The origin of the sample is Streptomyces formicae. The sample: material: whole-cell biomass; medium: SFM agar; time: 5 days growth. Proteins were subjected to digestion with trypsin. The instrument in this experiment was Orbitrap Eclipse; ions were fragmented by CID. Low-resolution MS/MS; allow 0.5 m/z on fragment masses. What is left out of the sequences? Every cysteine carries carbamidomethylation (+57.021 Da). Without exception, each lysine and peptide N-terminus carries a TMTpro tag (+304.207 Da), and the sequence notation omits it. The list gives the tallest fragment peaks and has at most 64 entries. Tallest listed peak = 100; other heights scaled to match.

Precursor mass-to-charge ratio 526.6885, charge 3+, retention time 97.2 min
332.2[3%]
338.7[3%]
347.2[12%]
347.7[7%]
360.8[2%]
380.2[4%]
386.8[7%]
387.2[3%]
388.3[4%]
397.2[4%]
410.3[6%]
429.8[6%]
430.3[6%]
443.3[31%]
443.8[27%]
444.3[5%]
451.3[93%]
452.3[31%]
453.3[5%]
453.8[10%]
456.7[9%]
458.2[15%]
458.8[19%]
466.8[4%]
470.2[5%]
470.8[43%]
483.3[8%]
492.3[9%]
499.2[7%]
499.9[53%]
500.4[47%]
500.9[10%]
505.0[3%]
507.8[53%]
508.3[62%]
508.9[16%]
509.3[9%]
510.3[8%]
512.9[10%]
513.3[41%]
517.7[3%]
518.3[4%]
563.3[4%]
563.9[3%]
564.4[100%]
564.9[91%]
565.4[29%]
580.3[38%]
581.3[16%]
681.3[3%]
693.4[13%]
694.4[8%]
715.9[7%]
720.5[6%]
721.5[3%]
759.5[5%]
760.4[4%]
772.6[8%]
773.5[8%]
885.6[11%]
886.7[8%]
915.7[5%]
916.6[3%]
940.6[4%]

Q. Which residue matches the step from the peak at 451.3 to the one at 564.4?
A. The interval measures 113.1 and matches leucine or isoleucine (L/I), residue mass 113.1.

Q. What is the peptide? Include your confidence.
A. DLLIVGVLK
Estimated probability: 0.99
Other possibilities: -

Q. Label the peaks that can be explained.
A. 451.3 (y1 +K) | 564.4 (y2 +L) | 720.5 (y4 +GV) | 360.8 (y4^2+) | 410.3 (y5^2+ +V) | 466.8 (y6^2+ +I) | 580.3 (y8^2+ +LL) | 759.5 (b4) | 458.2 (b6^2+ +VG) | 508.3 (b7^2+ +V) | 452.3 (y1 isotope) | 721.5 (y4 isotope)

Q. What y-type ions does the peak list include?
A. y1, y2, y4, y5, y6 and y8.

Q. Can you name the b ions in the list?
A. b4, b6 and b7.

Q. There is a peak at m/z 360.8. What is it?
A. m/z 360.8: y4^2+, the last 4 residues (GVLK), charge 2+.